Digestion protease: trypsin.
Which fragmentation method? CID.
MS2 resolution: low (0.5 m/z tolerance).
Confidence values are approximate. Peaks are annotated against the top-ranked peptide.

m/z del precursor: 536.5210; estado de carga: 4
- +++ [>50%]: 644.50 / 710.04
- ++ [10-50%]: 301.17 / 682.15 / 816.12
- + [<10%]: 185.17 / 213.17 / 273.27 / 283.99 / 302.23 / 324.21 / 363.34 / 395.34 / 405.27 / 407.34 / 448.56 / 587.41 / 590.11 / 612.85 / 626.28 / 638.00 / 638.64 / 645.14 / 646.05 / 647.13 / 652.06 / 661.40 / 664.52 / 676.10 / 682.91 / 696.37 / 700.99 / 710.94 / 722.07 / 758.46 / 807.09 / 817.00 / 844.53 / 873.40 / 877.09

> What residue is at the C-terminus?
The residue is lysine (K).

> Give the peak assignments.
| m/z | ion |
|---|---|
| 661.40 | y11^2 |
| 710.04 | y12^2 +P |
| 816.12 | y14^2 +PD |
| 590.11 | y15^3 +H |
| 644.50 | y16^3 +Y |
| 682.15 | y17^3 +L |
| 363.34 | b6^2 |
| 700.99 | y12-H2O^2 |
| 185.17 | a2 |

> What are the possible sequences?
VLYHPDPPTIHDFYGFPK, probability 99%